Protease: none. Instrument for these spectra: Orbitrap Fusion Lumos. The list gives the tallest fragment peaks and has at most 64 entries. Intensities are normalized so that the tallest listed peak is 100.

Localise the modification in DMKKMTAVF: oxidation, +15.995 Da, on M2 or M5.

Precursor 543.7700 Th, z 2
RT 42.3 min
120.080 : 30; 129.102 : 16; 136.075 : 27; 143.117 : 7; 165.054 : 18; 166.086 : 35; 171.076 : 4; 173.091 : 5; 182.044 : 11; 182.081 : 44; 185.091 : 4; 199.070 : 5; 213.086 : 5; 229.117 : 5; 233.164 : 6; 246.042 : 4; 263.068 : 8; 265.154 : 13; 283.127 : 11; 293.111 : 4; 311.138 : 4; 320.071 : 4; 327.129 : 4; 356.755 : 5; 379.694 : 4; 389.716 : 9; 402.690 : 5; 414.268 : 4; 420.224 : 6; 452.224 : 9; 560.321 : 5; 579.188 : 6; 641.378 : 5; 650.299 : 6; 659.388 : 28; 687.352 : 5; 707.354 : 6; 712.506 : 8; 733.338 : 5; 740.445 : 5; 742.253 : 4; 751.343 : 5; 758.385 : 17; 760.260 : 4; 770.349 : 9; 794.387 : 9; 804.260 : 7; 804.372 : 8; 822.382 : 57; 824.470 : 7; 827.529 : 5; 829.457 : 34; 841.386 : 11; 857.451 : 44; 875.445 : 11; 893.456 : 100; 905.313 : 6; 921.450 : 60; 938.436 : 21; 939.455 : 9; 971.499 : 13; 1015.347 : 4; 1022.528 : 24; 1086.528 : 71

The site that agrees with b2 at 263.068 and y7 at 824.470 is M2 and not M5. The modified residue is M2: DM(ox)KKMTAVF.

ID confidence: confident
What each peak is: 120.080: imm(F); 166.086: y1; 199.070: b2-CH4SO; 263.068: b2; 265.154: y2; 402.690: b7-H2O++; 452.224: b8-H2O++; 650.299: b5; 687.352: b6-CH4SO; 733.338: b6-H2O; 751.343: b6; 758.385: b7-CH4SO; 794.387: a7; 804.372: b7-H2O; 822.382: b7; 824.470: y7; 857.451: b8-CH4SO; 893.456: a8; 921.450: b8; 971.499: y8; 1086.528: precursor